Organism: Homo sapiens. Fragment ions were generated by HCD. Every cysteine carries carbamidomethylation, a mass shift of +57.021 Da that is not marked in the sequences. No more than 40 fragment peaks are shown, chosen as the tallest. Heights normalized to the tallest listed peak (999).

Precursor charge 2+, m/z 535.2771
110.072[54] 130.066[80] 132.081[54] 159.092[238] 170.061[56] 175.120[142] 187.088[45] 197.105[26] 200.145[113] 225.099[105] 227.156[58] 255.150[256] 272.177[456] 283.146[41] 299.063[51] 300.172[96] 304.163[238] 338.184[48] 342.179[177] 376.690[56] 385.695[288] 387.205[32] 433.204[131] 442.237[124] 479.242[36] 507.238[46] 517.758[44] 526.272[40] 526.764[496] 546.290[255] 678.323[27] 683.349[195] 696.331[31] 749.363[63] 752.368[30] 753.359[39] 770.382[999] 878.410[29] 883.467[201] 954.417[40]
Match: WLSHLEER
Estimated probability: 0.99
Calculated monoisotopic mass: 1068.5352 Da
Backbone bonds with an ion: 7 of 7
Neutral mass: 1068.540 Da
Stretches of unproven order: none
Peak identities: [(175.120, "y1"), (304.163, "y2"), (433.204, "y3"), (546.290, "y4"), (683.349, "y5"), (342.179, "y5^2"), (770.382, "y6"), (385.695, "y6^2"), (883.467, "y7"), (442.237, "y7^2"), (300.172, "b2"), (387.205, "b3"), (752.368, "y6-18"), (753.359, "y6-17"), (376.690, "y6-18^2"), (272.177, "a2"), (526.272, "p-18^2"), (526.764, "p-17^2"), (197.105, "internal-SH-28"), (225.099, "internal-SH"), (338.184, "internal-LSH"), (110.072, "immonium H"), (159.092, "immonium W")]